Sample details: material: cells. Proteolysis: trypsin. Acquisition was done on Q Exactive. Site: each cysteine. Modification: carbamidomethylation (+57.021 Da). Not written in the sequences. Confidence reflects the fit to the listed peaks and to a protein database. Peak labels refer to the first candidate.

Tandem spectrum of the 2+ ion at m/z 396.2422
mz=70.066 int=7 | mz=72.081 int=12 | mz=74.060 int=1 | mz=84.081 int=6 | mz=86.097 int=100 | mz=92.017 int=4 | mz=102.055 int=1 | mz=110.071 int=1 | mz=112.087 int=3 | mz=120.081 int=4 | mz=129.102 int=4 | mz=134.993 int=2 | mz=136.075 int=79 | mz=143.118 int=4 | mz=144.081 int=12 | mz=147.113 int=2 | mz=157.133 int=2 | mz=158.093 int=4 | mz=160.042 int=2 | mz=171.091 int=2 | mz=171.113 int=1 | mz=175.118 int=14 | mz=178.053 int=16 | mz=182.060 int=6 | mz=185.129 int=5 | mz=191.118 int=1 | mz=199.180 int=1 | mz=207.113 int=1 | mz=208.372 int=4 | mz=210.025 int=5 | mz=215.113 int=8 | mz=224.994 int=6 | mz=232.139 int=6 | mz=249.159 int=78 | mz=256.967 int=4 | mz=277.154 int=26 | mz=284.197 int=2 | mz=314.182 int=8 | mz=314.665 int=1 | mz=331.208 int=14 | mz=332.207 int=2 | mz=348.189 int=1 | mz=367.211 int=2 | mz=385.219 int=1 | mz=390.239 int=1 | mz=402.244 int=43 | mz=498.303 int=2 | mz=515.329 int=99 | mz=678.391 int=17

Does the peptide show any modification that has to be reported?
No modifications to list.

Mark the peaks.
y1+ (175.12); y2+ (232.14); y3+ (331.21); y4+ (402.24); y5+ (515.33); y6+ (678.39); b2+ (277.15); b3+ (390.24); y1-NH3+ (158.09); y2-NH3+ (215.11); y3-NH3+ (314.18); y4-NH3+ (385.22); y5-NH3+ (498.30); a2+ (249.16); int AV-CO (143.12); int LA-CO (157.13); int AV (171.11); int LA (185.13); int LAV (284.20); int YLA (348.19); Imm-V (72.08); Imm-L/I (86.10); Imm-R-NH3 (112.09); Imm-Y (136.08)

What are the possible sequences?
LYLAVGR
Confidence: 99%

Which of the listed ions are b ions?
b2 and b3.

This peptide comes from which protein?
MarR family transcriptional regulator (RAM_44015, A0A9R0P6S3), residues 13 to 19.

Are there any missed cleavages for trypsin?
Count: 0.

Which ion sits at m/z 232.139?
The signal at m/z 232.139 is annotated y2+: the last 2 residues (GR), charge 1+.